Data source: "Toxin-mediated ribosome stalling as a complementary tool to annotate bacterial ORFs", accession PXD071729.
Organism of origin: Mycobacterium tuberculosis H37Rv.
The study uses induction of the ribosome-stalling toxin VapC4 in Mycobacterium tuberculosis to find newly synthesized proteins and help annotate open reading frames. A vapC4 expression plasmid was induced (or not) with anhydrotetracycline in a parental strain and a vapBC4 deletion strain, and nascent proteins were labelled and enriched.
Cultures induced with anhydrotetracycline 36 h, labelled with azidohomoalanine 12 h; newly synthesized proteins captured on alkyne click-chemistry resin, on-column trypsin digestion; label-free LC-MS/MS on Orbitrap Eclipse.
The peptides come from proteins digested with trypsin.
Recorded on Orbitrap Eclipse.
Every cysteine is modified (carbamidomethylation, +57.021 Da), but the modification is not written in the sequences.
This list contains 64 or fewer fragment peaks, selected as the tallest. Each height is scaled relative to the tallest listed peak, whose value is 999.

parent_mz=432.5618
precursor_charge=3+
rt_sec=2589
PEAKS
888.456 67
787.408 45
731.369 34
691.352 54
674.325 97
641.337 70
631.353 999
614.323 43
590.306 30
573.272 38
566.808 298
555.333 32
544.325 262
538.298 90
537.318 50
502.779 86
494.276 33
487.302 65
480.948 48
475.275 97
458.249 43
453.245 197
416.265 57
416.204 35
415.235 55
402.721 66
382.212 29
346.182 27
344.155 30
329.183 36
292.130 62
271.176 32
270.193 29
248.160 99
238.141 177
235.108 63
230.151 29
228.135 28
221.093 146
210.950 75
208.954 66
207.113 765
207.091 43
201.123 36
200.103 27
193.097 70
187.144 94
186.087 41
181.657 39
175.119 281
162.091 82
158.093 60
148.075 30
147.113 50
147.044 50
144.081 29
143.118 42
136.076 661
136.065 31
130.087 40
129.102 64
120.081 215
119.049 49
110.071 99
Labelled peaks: 136.076 [immonium Y]; 158.093 [y1-NH3]; 175.119 [y1]; 193.097 [a2]; 221.093 [b2]; 228.135 [internal GAV]; 238.141 [y4(2+)]; 292.130 [b3]; 329.183 [internal GAVT]; 346.182 [y6(2+)]; 402.721 [y7(2+)]; 453.245 [y8(2+)]; 458.249 [y4-NH3]; 475.275 [y4]; 502.779 [y9(2+)]; 538.298 [y10(2+)]; 566.808 [y11(2+)]; 573.272 [y5-NH3]; 590.306 [y5]; 674.325 [y6-NH3]; 691.352 [y6]; 787.408 [y7-NH3]; 888.456 [y8-NH3]
Proposed sequence: YGAVTLTDSGRR
Probability correct: 99%
Error: +0.5 ppm | Explained intensity: 40% | Backbone bonds with an ion: 9 of 11 | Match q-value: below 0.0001 | Taxon: Mycobacterium tuberculosis | Measured neutral mass: 1294.664 Da